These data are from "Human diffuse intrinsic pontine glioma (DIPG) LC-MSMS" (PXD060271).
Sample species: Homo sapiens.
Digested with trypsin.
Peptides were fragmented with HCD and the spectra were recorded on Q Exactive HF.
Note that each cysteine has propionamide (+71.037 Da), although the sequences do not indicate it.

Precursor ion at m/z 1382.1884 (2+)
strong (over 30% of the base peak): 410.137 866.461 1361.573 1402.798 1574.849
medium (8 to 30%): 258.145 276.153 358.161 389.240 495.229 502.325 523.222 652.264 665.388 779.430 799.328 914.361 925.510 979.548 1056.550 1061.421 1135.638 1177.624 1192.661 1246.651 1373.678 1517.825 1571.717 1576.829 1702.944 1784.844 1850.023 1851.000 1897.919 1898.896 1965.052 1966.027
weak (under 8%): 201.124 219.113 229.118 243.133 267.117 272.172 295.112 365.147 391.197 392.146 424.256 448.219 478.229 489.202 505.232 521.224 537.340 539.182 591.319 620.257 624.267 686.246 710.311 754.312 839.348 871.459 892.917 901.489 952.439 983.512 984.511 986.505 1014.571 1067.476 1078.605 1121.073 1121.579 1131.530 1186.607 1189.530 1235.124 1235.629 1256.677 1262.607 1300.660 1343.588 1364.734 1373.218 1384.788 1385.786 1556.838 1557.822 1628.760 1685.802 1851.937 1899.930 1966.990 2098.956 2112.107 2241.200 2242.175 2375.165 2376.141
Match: YMDIEFDFKGDPLGGVISNYLLEK (confidence 99%)
PTMs: none; Theoretical neutral mass: 2762.3513 Da; Precursor error: +4.0 ppm; Cleavages seen: 21 of 23; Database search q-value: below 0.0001; From protein: Unconventional myosin-Ib (MYO1B, O43795); Position in protein: 169-192; Protein's organism: Homo sapiens; Neutral mass: 2762.362 Da; Residues the ladder does not order: P12-L13, E23-K24
Annotated peaks:
ion	m/z
int(IS)	201.124
int(DI)	229.118
int(IE)	243.133
y2-H2O	258.145
a2	267.117
y2	276.153
b2	295.112
int(DIE)	358.161
int(SNY)	365.147
y3	389.240
int(DFK)	391.197
int(EFD)	392.146
b3	410.137
int(PLGGV)	424.256
int(DFKG)	448.219
int(ISNY)	478.229
int(MDIE)	489.202
a4	495.229
y4	502.325
int(DIEF)	505.232
b4	523.222
int(PLGGVI)	537.340
a5	624.267
b5	652.264
y5	665.388
y6	779.430
b6	799.328
y7	866.461
b16++	892.917
b7	914.361
y17++	925.510
y8	979.548
y19++	1056.550
b8	1061.421
y9	1078.605
y20++	1121.073
y20++ isotope	1121.579
b20++	1131.530
y10	1135.638
y21++	1177.624
b9	1189.530
y11	1192.661
y22++	1235.124
y22++ isotope	1235.629
y23++	1300.660
b11-H2O	1343.588
b11	1361.573
precursor-NH3++	1373.678
y13-H2O	1384.788
y13-NH3	1385.786
y13	1402.798
y14	1517.825
y15-H2O	1556.838
y15-NH3	1557.822
b13	1571.717
y15	1574.849
b14	1628.760
y16	1702.944
b16	1784.844
y17	1850.023
b17	1897.919
y18	1965.052
b19	2098.956
y19	2112.107
b21	2375.165